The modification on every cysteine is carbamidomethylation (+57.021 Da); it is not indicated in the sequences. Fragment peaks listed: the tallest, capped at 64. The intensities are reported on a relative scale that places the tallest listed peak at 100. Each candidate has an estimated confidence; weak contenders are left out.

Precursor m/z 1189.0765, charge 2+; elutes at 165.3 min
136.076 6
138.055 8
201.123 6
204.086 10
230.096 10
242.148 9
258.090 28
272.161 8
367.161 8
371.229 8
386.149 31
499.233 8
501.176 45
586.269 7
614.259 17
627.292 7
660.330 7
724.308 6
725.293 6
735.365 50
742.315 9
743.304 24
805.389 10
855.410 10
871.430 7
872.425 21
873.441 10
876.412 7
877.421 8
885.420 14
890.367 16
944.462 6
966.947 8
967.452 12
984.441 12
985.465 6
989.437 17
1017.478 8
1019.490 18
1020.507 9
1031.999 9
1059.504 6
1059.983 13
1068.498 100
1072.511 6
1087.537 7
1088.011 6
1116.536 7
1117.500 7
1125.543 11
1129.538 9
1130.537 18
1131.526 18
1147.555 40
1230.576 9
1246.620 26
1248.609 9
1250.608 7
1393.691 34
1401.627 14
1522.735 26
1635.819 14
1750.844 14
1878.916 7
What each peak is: 136.076 is imm(Y), 230.096 is internal-PC-CO, 242.148 is b3, 258.090 is internal-PC, 272.161 is internal-TGI, 367.161 is y4, 386.149 is internal-PCQ, 499.233 is b5, 501.176 is internal-PCQD, 614.259 is internal-PCQDL, 627.292 is b6, 724.308 is b7-H2O, 725.293 is b7-NH3, 735.365 is y8, 742.315 is b7, 743.304 is internal-PCQDLE, 855.410 is b8, 872.425 is y9, 984.441 is b9, 1019.490 is y10, 1059.504 is y19-H2O^2, 1059.983 is y19-NH3^2, 1068.498 is y19^2, 1116.536 is y20-NH3^2, 1129.538 is y11-H2O, 1130.537 is y11-NH3, 1131.526 is b10, 1147.555 is y11, 1230.576 is b11, 1246.620 is y12, 1393.691 is y13, 1522.735 is y14, 1635.819 is y15, 1750.844 is y16, 1878.916 is y17
Assignment: AGLPCQDLEFVQFHPTGIYGAG, 0.99
Modifications: only the fixed ones
Formula: C108H157N27O32S
Theoretical neutral mass: 2376.1209 Da
Error: +7.4 ppm
Bonds covered: 12 of 21
Protein match: Succinate dehydrogenase [ubiquinone] flavoprotein subunit, mitochondrial (SDHA, P31040)
Protein positions: 283-304
Precursor neutral mass: 2376.138 Da
Stretches of unproven order: A1-L3, P4-C5, P15-I18, Y19-G22

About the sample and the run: Sampled organism(s): Homo sapiens. Sample conditions: material: prostate tissue, FFPE radical prostatectomy; extract: whole cell protein extract, FASP digest; method: super-SILAC spike-in, SAX fractionation, Q Exactive. The method of fragmentation was HCD.